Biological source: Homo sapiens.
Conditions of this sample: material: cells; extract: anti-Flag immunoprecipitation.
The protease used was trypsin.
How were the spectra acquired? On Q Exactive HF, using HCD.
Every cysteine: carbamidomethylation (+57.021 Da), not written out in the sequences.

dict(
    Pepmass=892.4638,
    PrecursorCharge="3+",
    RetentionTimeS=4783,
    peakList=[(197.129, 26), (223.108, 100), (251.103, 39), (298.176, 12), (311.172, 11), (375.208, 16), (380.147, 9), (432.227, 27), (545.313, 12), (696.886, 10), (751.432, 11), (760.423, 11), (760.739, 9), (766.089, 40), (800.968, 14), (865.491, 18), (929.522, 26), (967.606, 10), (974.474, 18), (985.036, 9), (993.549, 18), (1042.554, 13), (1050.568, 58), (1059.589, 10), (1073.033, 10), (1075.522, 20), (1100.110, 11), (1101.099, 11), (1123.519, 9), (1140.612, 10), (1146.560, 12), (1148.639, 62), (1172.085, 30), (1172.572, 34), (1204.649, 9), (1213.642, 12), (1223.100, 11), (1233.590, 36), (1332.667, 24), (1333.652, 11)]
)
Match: SYEPVNQQEVNYTRPVIILGPMK, 99%
PTMs: none
Monoisotopic mass: 2674.3789 Da
Mass error: -3.5 ppm
Bonds covered: 13 of 22
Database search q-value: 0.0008
Neutral mass: 2674.370 Da
Cleavage: one end was not made by the enzyme
Residues whose order the peaks leave open: S1-Y2, N11-R14, P15-I18, P21-K23
Annotation:
a2: 223.108
y20(2+): 1148.639
y18(2+): 1050.568
y20(3+): 766.089
b2: 251.103
y4: 432.227
y16(2+): 929.522
PV internal: 197.129
y15(2+): 865.491
y17(2+): 993.549
y3: 375.208
y14(2+): 800.968
y5: 545.313
y13(2+): 751.432
y19(2+): 1100.110
PVN internal: 311.172
y9: 967.606
b3: 380.147
y21-NH3(2+): 1204.649
y17-NH3(2+): 985.036